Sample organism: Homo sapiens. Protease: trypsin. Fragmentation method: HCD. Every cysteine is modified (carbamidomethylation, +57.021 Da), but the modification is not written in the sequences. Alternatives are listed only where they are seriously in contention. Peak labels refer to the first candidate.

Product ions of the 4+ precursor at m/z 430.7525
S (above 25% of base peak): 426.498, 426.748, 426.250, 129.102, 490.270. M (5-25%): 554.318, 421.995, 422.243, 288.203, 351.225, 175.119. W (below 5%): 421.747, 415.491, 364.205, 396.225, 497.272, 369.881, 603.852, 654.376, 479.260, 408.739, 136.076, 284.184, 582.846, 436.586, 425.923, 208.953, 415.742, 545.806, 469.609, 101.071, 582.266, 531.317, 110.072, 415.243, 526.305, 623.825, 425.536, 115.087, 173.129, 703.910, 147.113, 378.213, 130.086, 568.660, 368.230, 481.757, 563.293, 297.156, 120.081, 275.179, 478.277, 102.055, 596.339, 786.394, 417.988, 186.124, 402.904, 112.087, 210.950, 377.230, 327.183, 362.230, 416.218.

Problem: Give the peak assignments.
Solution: 175.119 is y1 +R; 288.203 is y2 +L; 351.225 is y5 2+ +RKE; 408.739 is y6 2+ +D; 490.270 is y7 2+ +Y; 327.183 is y7 3+; 554.318 is y8 2+ +K; 369.881 is y8 3+; 603.852 is y9 2+ +V; 402.904 is y9 3+; 654.376 is y10 2+ +T; 436.586 is y10 3+; 703.910 is y11 2+ +V; 469.609 is y11 3+; 531.317 is y13 3+ +GK; 481.757 is y7-NH3 2+; 545.806 is y8-NH3 2+; 297.156 is b3-NH3; 396.225 is b4-NH3; 497.272 is b5-NH3; 596.339 is b6-NH3; 362.230 is b7-H2O 2+; 101.071 is a1; 426.250 is p-H2O 4+; 426.498 is p-NH3 4+; 186.124 is int. GK; 563.293 is int. KYDR; 102.055 is immonium E; 112.087 is immonium R-NH3; 136.076 is immonium Y; 426.748 is p-NH3 4+ 13C

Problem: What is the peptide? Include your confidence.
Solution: QGKVTVKYDRKELR
Estimated confidence: confident, 99%